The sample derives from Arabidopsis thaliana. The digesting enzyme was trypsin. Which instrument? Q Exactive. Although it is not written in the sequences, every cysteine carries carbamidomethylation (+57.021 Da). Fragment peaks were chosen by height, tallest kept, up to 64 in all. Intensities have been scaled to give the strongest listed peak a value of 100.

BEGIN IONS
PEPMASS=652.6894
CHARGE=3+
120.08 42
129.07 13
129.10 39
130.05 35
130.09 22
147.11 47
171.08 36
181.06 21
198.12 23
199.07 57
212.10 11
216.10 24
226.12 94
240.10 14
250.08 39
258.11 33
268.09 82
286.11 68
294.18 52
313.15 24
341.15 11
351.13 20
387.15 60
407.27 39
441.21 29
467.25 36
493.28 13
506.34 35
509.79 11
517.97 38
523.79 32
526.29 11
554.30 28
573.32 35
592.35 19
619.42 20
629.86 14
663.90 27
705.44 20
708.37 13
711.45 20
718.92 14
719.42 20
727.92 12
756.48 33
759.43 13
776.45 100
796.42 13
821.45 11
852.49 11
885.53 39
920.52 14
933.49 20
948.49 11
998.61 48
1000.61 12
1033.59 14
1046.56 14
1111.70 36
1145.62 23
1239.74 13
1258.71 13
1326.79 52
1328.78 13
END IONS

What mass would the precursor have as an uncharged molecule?
M = (m/z − 1.00728) × 3 = 1955.046 Da.

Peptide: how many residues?
Length: 17 residues.

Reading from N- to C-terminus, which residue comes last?
Lysine, written K.

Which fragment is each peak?
y1 +K 147.11, y2 +F 294.18, y3 +L 407.27, y4 +V 506.34, y5 +I 619.42, y6 +H 756.48, y7 +E 885.53, y8 +I 998.61, y9 +I 1111.70, y10 +Q 1239.74, y11 +S 1326.79, y11²⁺ 663.90, y12²⁺ +Q 727.92, y13²⁺ +P 776.45, b1 +[Acetyl]-S 130.05, y1-H2O 129.10, y1-NH3 130.09, y12-H2O²⁺ 718.92, y12-NH3²⁺ 719.42, b2-H2O 199.07, b3-H2O 286.11, b4-H2O 387.15, internal-PQ-CO 198.12, internal-QS 216.10, internal-PQ 226.12, internal-PQS 313.15, internal-PQSQ 441.21, internal-IIEH 493.28, internal-PQSQI 554.30, Imm-F 120.08

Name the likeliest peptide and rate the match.
1. [Acetyl]-SSSTPQSQIIEHIVLFK: 0.99